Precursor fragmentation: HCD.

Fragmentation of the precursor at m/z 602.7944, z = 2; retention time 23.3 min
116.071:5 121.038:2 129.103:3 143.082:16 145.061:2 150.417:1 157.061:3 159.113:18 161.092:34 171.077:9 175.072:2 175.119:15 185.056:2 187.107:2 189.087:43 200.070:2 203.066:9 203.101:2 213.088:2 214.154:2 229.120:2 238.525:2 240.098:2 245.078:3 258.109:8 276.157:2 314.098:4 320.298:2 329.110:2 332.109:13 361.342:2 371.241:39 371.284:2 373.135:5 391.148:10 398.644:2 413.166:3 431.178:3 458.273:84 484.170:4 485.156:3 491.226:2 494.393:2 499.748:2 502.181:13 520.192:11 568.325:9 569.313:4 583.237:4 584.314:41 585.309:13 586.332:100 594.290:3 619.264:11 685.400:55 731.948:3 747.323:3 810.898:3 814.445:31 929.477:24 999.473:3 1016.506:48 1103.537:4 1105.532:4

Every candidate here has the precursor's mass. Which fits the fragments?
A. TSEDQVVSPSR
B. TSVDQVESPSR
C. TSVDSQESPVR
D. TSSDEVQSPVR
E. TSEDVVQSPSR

TSSDEVQSPVR, listed as D. b and y ions matched in the spectrum: 4 for A, 4 for B, 7 for C, 14 for D and 4 for E.

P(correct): 0.99
Peak assignments: internal-SS-H2O (157.061), a(2) (161.092), b(2)-H2O (171.077), internal-SS (175.072), y(1) (175.119), internal-SD-H2O (185.056), b(2) (189.087), internal-SD (203.066), internal-EV (229.120), internal-DE (245.078), b(3)-H2O (258.109), internal-SDE-H2O (314.098), internal-SDE (332.109), y(3) (371.241), b(4)-H2O (373.135), b(4) (391.148), internal-SDEV (431.178), y(4) (458.273), y(9)-H2O++ (499.748), b(5)-H2O (502.181), b(5) (520.192), y(5)-H2O (568.325), y(5)-NH3 (569.313), y(5) (586.332), prec-NH3++ (594.290), b(6) (619.264), y(6) (685.400), b(7) (747.323), y(7) (814.445), y(8) (929.477), y(9)-NH3 (999.473), y(9) (1016.506), y(10) (1103.537)